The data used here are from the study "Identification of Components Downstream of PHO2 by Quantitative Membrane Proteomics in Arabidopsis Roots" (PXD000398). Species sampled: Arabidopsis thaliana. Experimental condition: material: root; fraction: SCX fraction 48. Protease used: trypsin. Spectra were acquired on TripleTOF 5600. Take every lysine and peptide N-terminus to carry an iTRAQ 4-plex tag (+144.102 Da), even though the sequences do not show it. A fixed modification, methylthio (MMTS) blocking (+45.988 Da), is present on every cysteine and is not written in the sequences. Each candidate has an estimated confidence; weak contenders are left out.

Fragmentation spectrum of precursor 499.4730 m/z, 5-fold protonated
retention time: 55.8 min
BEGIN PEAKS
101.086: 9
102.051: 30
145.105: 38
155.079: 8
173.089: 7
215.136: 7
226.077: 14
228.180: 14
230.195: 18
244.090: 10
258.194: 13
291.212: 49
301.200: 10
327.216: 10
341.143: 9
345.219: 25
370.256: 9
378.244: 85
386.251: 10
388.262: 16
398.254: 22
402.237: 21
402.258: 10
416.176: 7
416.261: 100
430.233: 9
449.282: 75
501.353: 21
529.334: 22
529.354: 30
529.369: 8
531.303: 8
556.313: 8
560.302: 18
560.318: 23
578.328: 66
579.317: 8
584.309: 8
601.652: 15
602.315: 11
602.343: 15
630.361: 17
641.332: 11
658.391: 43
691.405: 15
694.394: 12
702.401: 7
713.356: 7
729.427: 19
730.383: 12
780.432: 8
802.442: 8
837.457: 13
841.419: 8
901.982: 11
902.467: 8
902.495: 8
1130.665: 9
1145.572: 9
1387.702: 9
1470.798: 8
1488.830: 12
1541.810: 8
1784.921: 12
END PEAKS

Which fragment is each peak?
* 291.212 = y1 +K
* 378.244 = y2 +S
* 449.282 = y3 +A
* 578.328 = y4 +E
* 691.405 = y5 +L
* 258.194 = b1 +L
* 345.219 = b2 +S
* 416.261 = b3 +A
* 529.354 = b4 +L
* 658.391 = b5 +E
* 729.427 = b6 +A
* 1130.665 = b8 +EK
* 630.361 = b9^2 +E
* 694.394 = b10^2 +Q
* 1488.830 = b11 +T
* 780.432 = b12^2 +A
* 837.457 = b13^2 +N
* 901.982 = b14^2 +E
* 560.318 = y4-18
* 802.442 = y6-18
* 327.216 = b2-18
* 398.254 = b3-18
* 1470.798 = b11-18
* 1784.921 = b14-18
* 230.195 = a1
* 388.262 = a3
* 501.353 = a4
* 416.176 = int(TANE)

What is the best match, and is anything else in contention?
LSALEAEKEQTANELEASK
Certainty: 99%

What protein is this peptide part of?
WIT1/2 N-terminal helical bundle domain-containing protein (AXX17_At2g28560, A0A178VW20), residues 1032 to 1050; number of other genes with the same peptide: 4.